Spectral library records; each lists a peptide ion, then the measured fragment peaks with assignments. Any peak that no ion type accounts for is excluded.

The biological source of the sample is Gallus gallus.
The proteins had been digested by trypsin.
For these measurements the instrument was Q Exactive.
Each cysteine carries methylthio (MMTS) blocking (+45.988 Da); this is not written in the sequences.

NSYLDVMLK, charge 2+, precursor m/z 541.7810
104.053	29	M immonium
130.087	43	y1-NH3
136.076	100	Y immonium
147.112	69	y1
202.081	38	b2
260.193	44	y2
328.187	32	LDV internal
346.142	19	DVM internal
365.145	16	b3
391.232	46	y3
459.226	12	LDVM internal
475.742	9	y8-H2O^2
490.302	31	y4
605.334	53	y5
718.417	59	y6
881.477	31	y7
968.505	13	y8
Match confidence: very high

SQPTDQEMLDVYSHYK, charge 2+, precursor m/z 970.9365
101.071	7	Q immonium
110.072	25	H immonium
129.102	11	y1-H2O
136.076	8	Y immonium
147.113	12	y1
188.102	4	a2
201.124	5	LD-CO internal
216.097	51	b2
229.116	13	LD internal
244.091	7	DQ internal
258.107	3	QE internal
296.124	15	b3-NH3
301.129	5	HY internal
310.176	16	y2
345.139	6	TDQ internal
373.133	5	DQE internal
414.198	7	b4
447.235	19	y3
474.183	4	TDQE internal
529.225	5	b5
534.268	21	y4
571.237	22	PTDQE internal
697.338	35	y5
702.274	9	PTDQEM internal
796.397	27	y6
854.386	18	y14-H2O^2
863.394	100	y14^2
911.426	37	y7
1024.512	30	y8
1155.544	39	y9
1284.589	28	y10
1725.776	45	y14
Match confidence: very high

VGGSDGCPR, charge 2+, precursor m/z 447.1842
157.096	27	b2
175.117	38	y1
214.119	5	b3
272.171	10	y2
478.190	52	y4
593.217	14	y5
680.249	8	y6
776.280	7	y8-H2O
794.292	100	y8
Match confidence: very high

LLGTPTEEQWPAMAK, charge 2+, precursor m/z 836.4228
101.071	100	Q immonium
104.054	6	M immonium
218.152	15	y2
284.197	25	b3
349.192	8	y3
385.245	10	b4
517.281	75	y5
644.305	41	y11^2
685.816	15	y12-H2O^2
703.366	26	y6
714.324	9	y13-H2O^2
1089.512	24	y9
1190.550	21	y10
1287.602	75	y11
1445.669	16	y13
Match confidence: very high

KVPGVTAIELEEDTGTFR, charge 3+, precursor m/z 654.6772
102.056	76	E immonium
120.081	71	F immonium
175.118	77	y1
322.187	20	y2
480.259	56	y4
581.304	93	y5
696.331	89	y6
766.481	22	b8
807.367	29	y7-H2O
825.370	100	y7
936.395	34	y8-H2O
954.416	95	y8
1067.502	47	y9
1178.525	19	y10-H2O
1196.539	25	y10
Match confidence: very high